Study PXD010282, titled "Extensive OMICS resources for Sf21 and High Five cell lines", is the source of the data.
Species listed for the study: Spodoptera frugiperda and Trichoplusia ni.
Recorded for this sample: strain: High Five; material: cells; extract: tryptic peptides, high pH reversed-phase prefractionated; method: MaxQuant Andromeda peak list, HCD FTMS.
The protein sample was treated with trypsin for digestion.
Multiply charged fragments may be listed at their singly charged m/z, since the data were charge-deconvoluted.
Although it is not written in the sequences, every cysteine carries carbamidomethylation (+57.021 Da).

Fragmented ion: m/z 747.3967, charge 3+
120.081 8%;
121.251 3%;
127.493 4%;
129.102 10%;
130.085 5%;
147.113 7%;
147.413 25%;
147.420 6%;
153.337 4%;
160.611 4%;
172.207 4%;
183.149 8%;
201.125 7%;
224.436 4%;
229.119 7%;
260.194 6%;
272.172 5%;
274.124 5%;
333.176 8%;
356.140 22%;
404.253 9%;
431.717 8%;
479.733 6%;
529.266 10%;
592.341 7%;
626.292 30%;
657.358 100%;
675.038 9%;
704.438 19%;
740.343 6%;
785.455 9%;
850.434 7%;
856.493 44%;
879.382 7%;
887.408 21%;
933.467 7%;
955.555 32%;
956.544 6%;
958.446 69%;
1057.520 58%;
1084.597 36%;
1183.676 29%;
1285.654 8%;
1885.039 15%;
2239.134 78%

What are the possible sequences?
M(+15.99)AHPISSFAVVEVAKPNIGEK
Match confidence: secure

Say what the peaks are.
120.081 (immonium F) | 129.102 (y1-H2O) | 130.085 (y1-NH3) | 147.113 (y1) | 201.125 (internal IS) | 229.119 (internal VE) | 333.176 (y3) | 356.140 (b3) | 479.733 (b9(2+)) | 529.266 (b10(2+)) | 592.341 (y11(2+)) | 657.358 (y6) | 740.343 (b7) | 785.455 (y7) | 856.493 (y8) | 887.408 (b8) | 955.555 (y9) | 958.446 (b9) | 1057.520 (b10) | 1084.597 (y10) | 1183.676 (y11) | 1885.039 (y18)

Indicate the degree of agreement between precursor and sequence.
Referenced to the computed m/z of 747.3963, the error is +0.5 ppm.

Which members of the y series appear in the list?
y1, y3, y6, y7, y8, y9, y10, y11 and y18.